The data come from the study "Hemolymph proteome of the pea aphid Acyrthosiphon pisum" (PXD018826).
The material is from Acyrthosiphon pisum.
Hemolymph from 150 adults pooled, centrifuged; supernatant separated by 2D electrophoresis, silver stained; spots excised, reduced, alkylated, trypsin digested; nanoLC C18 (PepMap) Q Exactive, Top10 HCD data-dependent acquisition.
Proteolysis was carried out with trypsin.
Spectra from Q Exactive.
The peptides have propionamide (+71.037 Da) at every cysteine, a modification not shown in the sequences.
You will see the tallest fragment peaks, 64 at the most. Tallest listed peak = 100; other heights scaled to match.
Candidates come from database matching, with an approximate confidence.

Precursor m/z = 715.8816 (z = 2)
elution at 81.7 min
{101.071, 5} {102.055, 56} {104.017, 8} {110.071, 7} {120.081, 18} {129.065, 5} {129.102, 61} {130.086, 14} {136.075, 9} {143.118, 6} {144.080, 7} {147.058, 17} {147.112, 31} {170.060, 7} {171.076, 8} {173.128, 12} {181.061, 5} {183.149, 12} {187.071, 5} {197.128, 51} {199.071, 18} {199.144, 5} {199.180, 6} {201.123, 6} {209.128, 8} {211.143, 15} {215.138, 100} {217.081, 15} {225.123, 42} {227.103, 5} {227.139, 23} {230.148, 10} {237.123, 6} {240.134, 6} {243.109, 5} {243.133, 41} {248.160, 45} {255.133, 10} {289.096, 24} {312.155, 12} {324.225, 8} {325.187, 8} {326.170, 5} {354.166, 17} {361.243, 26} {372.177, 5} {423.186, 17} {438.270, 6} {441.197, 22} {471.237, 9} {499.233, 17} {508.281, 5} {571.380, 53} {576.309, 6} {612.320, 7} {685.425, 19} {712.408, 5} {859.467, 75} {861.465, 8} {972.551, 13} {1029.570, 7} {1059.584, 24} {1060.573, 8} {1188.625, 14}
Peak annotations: {"y1 +K": 147.112, "y2 +T": 248.160, "y3 +I": 361.243, "y5 +PI": 571.380, "y6 +N": 685.425, "y7 +C": 859.467, "y8 +I": 972.551, "y9 +S": 1059.584, "y10 +E": 1188.625, "b2 +EL": 243.133, "b3 +E": 372.177, "y1-H2O": 129.102, "y1-NH3": 130.086, "y2-H2O": 230.148, "b2-H2O": 225.123, "b3-H2O": 354.166, "b4-H2O": 441.197, "a1": 102.055, "a2": 215.138, "int. SI-CO": 173.128, "int. PI-CO": 183.149, "int. ES-H2O": 199.071, "int. SI": 201.123, "int. PI": 211.143, "int. ES": 217.081, "int. CN": 289.096, "int. PII": 324.225, "int. NPI": 325.187, "int. NPII": 438.270, "int. ICNP": 499.233}
Ranked matches:
1. ELESICNPIITK - near certain, 99%
Modified residues: only the fixed ones
Molecular formula: C62H107N15O21S
Theoretical neutral mass: 1429.7487 Da
Mass error: -0.0 ppm
Intensity explained: 72%
Cleavages seen: 9 of 11
From protein: Heat shock 70 kDa protein cognate 4 (A0A8R2A5A3)
Location: 599-610